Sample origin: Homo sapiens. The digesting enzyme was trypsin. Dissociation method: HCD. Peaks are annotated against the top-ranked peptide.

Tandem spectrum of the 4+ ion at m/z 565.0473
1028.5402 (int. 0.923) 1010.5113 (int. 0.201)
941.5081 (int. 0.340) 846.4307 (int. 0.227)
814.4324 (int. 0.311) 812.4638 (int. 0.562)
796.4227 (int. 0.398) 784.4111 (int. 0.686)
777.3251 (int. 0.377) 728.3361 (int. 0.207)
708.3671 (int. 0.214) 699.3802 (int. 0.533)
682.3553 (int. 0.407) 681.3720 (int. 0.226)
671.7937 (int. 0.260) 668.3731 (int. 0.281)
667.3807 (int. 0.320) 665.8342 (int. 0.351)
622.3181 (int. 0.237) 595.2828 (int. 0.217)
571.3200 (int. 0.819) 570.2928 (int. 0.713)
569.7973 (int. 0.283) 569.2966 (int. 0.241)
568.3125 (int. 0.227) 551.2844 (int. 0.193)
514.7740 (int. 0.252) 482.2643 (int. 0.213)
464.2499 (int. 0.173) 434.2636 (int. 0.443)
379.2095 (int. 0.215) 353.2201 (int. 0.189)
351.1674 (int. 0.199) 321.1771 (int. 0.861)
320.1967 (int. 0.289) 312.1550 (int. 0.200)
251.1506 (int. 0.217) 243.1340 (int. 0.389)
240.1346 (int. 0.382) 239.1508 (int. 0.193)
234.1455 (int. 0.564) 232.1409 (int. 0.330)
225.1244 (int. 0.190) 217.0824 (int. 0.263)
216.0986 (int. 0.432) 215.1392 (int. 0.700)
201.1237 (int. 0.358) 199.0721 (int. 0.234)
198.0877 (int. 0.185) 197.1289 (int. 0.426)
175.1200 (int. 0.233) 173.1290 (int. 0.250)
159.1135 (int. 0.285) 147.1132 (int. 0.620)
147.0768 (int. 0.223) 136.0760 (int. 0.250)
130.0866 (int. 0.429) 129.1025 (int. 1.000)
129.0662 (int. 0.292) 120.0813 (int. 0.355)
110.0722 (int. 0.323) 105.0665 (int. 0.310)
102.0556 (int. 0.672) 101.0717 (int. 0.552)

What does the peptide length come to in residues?
The peptide has 20 residues.

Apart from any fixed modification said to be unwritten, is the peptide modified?
No modification to report.

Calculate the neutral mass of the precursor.
Take the m/z, subtract 1.00728, multiply what remains by 4, and you get 2256.160 Da.

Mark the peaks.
[(147.1132, "y1 +K"), (234.1455, "y2 +S"), (321.1771, "y3 +S"), (434.2636, "y4 +L"), (571.3200, "y5 +H"), (699.3802, "y6 +Q"), (812.4638, "y7 +I"), (941.5081, "y8 +E"), (1028.5402, "y9 +S"), (514.7740, "y9²⁺"), (622.3181, "y11²⁺ +SQ"), (665.8342, "y12²⁺ +S"), (814.4324, "b7"), (129.1025, "y1-H2O"), (130.0866, "y1-NH3"), (681.3720, "y6-H2O"), (682.3553, "y6-NH3"), (569.7973, "y10-H2O²⁺"), (570.2928, "y10-NH3²⁺"), (239.1508, "b2-H2O"), (240.1346, "b2-NH3"), (353.2201, "b3-NH3"), (482.2643, "b4-NH3"), (568.3125, "b5-H2O"), (569.2966, "b5-NH3"), (667.3807, "b6-H2O"), (796.4227, "b7-H2O"), (101.0717, "a1"), (173.1290, "int. LS-CO"), (198.0877, "int. SQ-H2O"), (199.0721, "int. ES-H2O"), (201.1237, "int. LS"), (215.1392, "int. LE-CO"), (216.0986, "int. SQ"), (217.0824, "int. ES"), (225.1244, "int. LE-H2O"), (243.1340, "int. LE"), (251.1506, "int. HL"), (379.2095, "int. IQH"), (102.0556, "Imm-E"), (110.0722, "Imm-H")]

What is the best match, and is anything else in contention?
QKLESVELSSQSEIQHLSSK, confident

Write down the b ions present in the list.
b7.